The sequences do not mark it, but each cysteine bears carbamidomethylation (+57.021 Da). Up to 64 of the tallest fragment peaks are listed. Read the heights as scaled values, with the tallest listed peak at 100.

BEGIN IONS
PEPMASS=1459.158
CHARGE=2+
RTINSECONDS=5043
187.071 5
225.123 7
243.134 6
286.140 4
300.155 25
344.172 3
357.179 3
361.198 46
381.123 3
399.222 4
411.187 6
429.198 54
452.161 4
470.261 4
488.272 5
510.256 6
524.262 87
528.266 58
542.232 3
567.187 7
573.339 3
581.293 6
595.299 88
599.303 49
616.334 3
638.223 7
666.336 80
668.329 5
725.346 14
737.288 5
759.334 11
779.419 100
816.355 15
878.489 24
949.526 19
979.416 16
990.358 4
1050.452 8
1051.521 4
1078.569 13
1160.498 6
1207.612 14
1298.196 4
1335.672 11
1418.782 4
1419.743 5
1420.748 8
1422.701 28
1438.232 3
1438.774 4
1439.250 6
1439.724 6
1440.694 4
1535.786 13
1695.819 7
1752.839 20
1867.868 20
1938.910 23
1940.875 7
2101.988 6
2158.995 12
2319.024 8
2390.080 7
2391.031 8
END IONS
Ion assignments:
361.198 y2+ +WR
524.262 y3+ +Y
595.299 y4+ +A
666.336 y5+ +A
779.419 y6+ +L
878.489 y7+ +V
949.526 y8+ +A
1078.569 y9+ +E
1207.612 y10+ +E
1335.672 y11+ +Q
1422.701 y12+ +S
1535.786 y13+ +L
1695.819 y14+ +C
1752.839 y15+ +G
1867.868 y16+ +D
1938.910 y17+ +A
2158.995 y19+ +GY
2319.024 y20+ +C
243.134 b2+ +(ac)-SL
300.155 b3+ +G
429.198 b4+ +E
528.266 b5+ +V
599.303 b6+ +A
759.334 b7+ +C
816.355 b8+ +G
979.416 b9+ +Y
1050.452 b10+ +A
344.172 y2-NH3+
225.123 b2-H2O+
411.187 b4-H2O+
510.256 b5-H2O+
581.293 b6-H2O+
187.071 internal-GE
286.140 internal-GEV
357.179 internal-GEVA
381.123 internal-CGY
399.222 internal-LGEV
452.161 internal-ACGY
Top candidate: (ac)-SLGEVACGYADGCLSQEEAVLAAYWR, almost certain
Molecular formula: C126H189N33O43S2; Theoretical neutral mass: 2916.3058 Da; Share of listed intensity explained: 87%; Bond coverage: 23 of 25; Protein: Fatty acid synthase (FASN, P49327); Position in protein: 581-606; Taxon: Homo sapiens; Neutral mass: 2916.301 Da; Stretches of unproven order: S1-L2, W25-R26

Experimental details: The sample was sourced from Homo sapiens. Recorded for this sample: strain: BT-474; material: cultured breast cancer cells; extract: full proteome, hydrophilic strong anion exchange fractionation; fraction: 24. Spectra were acquired by HCD fragmentation.